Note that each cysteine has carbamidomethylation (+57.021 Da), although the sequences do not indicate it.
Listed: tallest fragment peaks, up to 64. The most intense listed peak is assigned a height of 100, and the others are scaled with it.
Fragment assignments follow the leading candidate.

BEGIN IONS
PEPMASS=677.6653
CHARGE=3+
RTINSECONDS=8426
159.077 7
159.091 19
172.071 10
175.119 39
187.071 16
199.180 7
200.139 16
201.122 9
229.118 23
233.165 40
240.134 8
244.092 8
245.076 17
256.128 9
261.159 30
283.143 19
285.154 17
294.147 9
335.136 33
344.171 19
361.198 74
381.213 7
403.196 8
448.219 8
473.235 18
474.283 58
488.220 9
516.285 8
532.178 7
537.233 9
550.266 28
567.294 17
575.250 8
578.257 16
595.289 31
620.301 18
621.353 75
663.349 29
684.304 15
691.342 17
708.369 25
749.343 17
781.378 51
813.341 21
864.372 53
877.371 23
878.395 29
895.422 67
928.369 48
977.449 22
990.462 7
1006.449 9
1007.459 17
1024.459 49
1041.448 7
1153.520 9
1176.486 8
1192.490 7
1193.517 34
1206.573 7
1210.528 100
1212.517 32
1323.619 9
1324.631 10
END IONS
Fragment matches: 175.119 -> y1, 361.198 -> y2, 474.283 -> y3, 621.353 -> y4, 781.378 -> y5, 895.422 -> y6, 448.219 -> y6 2+, 1024.459 -> y7, 1153.520 -> y8, 1210.528 -> y9, 1323.619 -> y10, 261.159 -> b2, 595.289 -> b5, 708.369 -> b6, 344.171 -> y2-NH3, 878.395 -> y6-NH3, 1006.449 -> y7-H2O, 1193.517 -> y9-NH3, 578.257 -> b5-NH3, 691.342 -> b6-NH3, 233.165 -> a2, 567.294 -> a5, 159.077 -> int(GE-CO), 172.071 -> int(GN), 187.071 -> int(GE), 244.092 -> int(EN), 285.154 -> int(GNL), 335.136 -> int(YGN), 159.091 -> imm. W, 1324.631 -> y10 iso1
Match: IFYGNLLGEENCFLWR
Chance of being right: 0.99
PTMs: only the fixed ones | Monoisotopic mass: 2029.9720 Da | Explained intensity: 63% | Backbone bonds with an ion: 12 of 15 | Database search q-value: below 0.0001 | Observed mass: 2029.974 Da | Order not shown by the fragments: I1-F2, Y3-N5

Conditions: Biological source: Mytilus edulis. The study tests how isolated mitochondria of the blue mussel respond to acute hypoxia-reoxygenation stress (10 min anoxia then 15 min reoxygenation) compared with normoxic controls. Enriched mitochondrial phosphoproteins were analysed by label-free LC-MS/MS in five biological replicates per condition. Sample details: material: digestive gland mitochondria; extract: phosphoprotein enrichment; treatment: hypoxia-reoxygenation (10 min anoxia, 15 min reoxygenation). Proteolysis was carried out with trypsin. Instrument for these spectra: Q Exactive.